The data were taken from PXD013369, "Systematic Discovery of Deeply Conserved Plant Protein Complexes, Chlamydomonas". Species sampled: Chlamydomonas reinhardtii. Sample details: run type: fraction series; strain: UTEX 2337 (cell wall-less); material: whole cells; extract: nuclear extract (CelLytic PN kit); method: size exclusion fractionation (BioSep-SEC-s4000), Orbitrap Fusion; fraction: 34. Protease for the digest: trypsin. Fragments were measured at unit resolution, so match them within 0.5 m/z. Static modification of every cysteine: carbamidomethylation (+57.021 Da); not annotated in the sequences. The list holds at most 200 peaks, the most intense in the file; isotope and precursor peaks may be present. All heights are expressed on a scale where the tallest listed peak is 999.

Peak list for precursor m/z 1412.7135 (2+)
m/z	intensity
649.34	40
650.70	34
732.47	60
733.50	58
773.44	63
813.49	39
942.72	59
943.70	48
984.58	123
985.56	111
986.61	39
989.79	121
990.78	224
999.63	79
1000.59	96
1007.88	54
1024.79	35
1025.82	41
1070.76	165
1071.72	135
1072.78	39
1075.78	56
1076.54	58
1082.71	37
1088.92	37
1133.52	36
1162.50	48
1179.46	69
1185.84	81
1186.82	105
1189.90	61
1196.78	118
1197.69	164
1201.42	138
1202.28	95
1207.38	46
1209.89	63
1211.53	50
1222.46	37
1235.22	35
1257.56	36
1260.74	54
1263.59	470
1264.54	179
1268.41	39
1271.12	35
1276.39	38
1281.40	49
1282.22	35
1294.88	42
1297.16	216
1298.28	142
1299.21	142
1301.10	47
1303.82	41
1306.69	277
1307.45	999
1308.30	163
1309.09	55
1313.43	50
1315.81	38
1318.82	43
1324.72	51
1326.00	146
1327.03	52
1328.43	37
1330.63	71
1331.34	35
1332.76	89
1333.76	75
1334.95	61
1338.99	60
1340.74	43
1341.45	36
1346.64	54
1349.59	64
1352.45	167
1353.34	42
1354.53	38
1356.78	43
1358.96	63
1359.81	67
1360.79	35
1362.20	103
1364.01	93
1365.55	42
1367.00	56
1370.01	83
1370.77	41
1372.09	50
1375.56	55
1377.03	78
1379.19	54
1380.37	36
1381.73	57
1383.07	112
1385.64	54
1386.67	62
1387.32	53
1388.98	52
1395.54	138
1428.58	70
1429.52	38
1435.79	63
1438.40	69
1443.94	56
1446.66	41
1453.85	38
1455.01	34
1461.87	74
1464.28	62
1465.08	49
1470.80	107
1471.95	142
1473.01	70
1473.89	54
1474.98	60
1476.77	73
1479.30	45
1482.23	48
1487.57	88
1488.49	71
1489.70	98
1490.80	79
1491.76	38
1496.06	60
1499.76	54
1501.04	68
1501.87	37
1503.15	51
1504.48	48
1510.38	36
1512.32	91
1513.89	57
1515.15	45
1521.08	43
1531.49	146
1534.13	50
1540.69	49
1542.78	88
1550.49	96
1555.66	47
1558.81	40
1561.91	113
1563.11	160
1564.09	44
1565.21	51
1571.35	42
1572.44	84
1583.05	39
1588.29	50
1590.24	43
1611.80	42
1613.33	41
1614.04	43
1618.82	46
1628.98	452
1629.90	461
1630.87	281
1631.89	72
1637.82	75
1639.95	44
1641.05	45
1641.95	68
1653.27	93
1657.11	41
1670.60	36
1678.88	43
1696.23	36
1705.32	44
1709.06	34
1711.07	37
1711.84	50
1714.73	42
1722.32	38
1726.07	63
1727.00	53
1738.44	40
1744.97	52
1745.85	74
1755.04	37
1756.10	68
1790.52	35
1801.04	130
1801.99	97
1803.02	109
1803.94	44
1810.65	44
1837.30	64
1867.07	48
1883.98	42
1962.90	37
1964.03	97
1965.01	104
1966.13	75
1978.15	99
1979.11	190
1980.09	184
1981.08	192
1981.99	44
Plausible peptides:
1) VLPNPVLQYGDPQAFDAGPLGSWNLR 99%
Modified residues: none
Monoisotopic mass: 2823.4344 Da
Precursor error: -7.8 ppm
Matched intensity: 17%
Bonds covered: 11 of 25
Protein's organism: Chlamydomonas reinhardtii
Order taken from the database: V1-L2, P3-N4, P5-Q8, G10-D11, P12-A14, P19-L20, G21-R26
Fragment annotation: y6 (732.47); y8 (942.72); y9 (999.63); b9 (1024.79); y10 (1070.76); y10+i (1071.72); y11 (1185.84); b11 (1196.78); y22^2 (1201.42); y24^2 (1306.69); y12 (1332.76); y12+i (1333.76); y14-H2O (1513.89); y15 (1628.98); y15+i (1629.90); b15 (1639.95); b15+i (1641.05); b16 (1755.04); y17 (1801.04); y17+i (1801.99); y18 (1964.03); y18+i (1965.01)